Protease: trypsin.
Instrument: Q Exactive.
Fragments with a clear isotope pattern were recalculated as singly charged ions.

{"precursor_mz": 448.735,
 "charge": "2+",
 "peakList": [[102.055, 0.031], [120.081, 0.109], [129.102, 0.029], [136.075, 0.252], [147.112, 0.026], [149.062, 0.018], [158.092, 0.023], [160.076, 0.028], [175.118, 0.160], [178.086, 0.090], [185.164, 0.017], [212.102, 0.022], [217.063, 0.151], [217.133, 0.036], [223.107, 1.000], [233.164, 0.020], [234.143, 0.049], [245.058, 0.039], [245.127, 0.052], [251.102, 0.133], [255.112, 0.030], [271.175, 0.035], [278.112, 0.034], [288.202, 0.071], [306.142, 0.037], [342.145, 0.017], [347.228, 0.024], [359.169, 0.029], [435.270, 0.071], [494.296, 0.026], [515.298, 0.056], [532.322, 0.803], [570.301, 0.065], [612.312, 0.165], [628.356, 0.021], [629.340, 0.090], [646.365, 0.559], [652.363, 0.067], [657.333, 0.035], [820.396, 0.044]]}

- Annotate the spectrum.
  y1 at 175.118, y2 at 288.202, y3 at 435.270, y4 at 532.322, y5 at 646.365, b2 at 251.102, y1-NH3 at 158.092, y2-NH3 at 271.175, y4-NH3 at 515.298, y5-NH3 at 629.340, a2 at 223.107, int NP at 212.102, int PF-CO at 217.133, int PF at 245.127, int YN at 278.112, int NPF at 359.169, imm F at 120.081, imm Y at 136.075

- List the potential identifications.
  SYNPFLR
Match confidence: confident, 99%

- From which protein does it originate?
  Probable thioesterase PNKD (PNKD, Q8N490), residues 338 to 344.

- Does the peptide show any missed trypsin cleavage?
  It has none.

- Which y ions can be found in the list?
  y1, y2, y3, y4 and y5.

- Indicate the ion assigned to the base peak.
  Ion a2 is the peak at m/z 223.107: the first 2 residues (SY), charge 1+, minus CO.